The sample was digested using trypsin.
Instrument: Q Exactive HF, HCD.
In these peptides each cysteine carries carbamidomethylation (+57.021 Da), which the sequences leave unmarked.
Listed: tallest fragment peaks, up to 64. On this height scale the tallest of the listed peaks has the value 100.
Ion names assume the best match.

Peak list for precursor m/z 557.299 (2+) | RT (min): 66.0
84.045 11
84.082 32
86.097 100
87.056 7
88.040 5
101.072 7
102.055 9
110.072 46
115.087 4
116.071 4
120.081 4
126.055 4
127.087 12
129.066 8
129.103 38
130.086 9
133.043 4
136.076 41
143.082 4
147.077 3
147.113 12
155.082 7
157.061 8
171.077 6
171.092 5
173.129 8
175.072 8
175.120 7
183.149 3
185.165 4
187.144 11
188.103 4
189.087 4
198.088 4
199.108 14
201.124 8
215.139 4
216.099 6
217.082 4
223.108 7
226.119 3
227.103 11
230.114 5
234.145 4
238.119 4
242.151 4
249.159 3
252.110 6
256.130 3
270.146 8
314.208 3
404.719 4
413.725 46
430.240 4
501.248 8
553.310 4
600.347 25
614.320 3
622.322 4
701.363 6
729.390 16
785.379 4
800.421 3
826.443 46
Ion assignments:
430.240	y_4
600.347	y_6
729.390	y_7
826.443	y_8
413.725	y_8 2+
175.072	b_2
102.055	y_1-H2O
256.130	y_3-H2O
404.719	y_8-H2O 2+
157.061	b_2-H2O
270.146	b_3-H2O
147.077	a_2
553.310	internal PEGIR
84.045	imm. E-H2O
86.097	imm. L/I
Peptide: SSLPEGIRPGT
Probability: 0.99
Chemical formula: C47H80N14O17 | Theoretical neutral mass: 1112.5826 Da | Cleavages seen: 5 of 10 | Taxon: Homo sapiens | Termini: one end was not made by the enzyme